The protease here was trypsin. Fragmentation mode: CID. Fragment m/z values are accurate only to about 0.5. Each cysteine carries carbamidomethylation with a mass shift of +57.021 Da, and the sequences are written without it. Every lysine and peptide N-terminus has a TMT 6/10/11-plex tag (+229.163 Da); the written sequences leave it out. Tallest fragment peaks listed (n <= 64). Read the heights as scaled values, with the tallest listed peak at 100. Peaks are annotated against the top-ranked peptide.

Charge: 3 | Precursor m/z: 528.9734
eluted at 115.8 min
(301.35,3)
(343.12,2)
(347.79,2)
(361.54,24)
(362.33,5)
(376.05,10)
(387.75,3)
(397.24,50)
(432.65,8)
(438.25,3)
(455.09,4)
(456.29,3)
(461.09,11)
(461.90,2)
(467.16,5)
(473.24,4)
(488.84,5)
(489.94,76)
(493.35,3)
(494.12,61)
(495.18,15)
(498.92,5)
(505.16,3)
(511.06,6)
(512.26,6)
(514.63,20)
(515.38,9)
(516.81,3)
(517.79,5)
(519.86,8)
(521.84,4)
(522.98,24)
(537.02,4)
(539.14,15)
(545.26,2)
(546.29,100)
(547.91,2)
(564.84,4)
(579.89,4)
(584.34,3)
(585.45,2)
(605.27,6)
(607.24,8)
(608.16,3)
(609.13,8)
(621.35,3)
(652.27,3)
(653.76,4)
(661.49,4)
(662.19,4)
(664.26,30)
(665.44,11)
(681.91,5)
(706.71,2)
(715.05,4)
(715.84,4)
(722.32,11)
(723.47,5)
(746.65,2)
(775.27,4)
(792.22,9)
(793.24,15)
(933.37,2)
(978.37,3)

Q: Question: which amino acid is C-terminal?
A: That is histidine (H).

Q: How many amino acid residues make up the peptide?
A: Peptide length = 14 residues.

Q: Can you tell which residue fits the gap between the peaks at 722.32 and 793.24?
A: The peaks are 70.92 apart, matching alanine (A) with residue mass 71.04.

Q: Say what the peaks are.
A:
| m/z | ion |
|---|---|
| 494.12 | y4 |
| 607.24 | y5 +L |
| 664.26 | y6 +G |
| 792.22 | y7 +Q |
| 432.65 | y8 2+ +A |
| 488.84 | y9 2+ +L |
| 455.09 | b3 +APG |
| 609.13 | b5 +PG |
| 722.32 | b6 +L |
| 793.24 | b7 +A |
| 461.09 | b8 2+ +Q |
| 978.37 | b9 +G |
| 489.94 | b9 2+ |
| 546.29 | b10 2+ +L |
| 397.24 | y3 or b7 2+ |
| 522.98 | precursor-H2O 3+ |
| 495.18 | y4 isotope |
| 608.16 | y5 isotope |
| 665.44 | y6 isotope |
| 723.47 | b6 isotope |

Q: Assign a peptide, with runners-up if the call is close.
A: APGPGLAQGLPQLH 0.99

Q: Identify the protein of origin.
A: Leucine-rich repeat-containing protein 47 (LRRC47, Q8N1G4, Homo sapiens), residues 65 to 78; it is shared, with other genes numbering 1.